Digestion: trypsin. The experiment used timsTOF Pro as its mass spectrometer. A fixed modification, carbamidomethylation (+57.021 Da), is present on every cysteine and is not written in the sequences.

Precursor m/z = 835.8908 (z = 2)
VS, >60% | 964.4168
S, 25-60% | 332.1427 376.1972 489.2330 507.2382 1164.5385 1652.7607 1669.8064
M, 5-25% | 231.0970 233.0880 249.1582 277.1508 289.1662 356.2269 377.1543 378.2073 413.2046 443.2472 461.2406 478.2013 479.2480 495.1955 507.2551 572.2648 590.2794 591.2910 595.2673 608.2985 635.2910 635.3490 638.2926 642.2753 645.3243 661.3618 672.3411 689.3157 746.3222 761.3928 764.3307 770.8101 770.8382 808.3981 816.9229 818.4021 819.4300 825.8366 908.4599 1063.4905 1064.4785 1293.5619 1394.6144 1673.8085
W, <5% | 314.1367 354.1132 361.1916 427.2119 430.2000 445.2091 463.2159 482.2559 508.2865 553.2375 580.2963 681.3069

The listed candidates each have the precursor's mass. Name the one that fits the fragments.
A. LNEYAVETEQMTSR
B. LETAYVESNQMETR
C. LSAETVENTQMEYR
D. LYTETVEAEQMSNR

D, that is, LYTETVEAEQMSNR. The matched b and y ions number 0 for A, 0 for B, 0 for C and 13 for D.

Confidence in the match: very strong
Fragment ions:
| m/z | ion |
|---|---|
| 231.0970 | int TE |
| 249.1582 | a2 |
| 277.1508 | b2 |
| 289.1662 | y2 |
| 332.1427 | int TET |
| 376.1972 | y3 |
| 378.2073 | b3 |
| 479.2480 | a4 |
| 489.2330 | b4-H2O |
| 507.2382 | b4 |
| 580.2963 | a5 |
| 590.2794 | b5-H2O |
| 608.2985 | b5 |
| 635.2910 | y5 |
| 638.2926 | y11-H2O(2+) |
| 746.3222 | y6-H2O |
| 764.3307 | y6 |
| 770.8382 | y13-NH3(2+) |
| 818.4021 | b7-H2O |
| 964.4168 | y8 |
| 1063.4905 | y9 |
| 1164.5385 | b10 |
| 1293.5619 | y11 |
| 1394.6144 | y12 |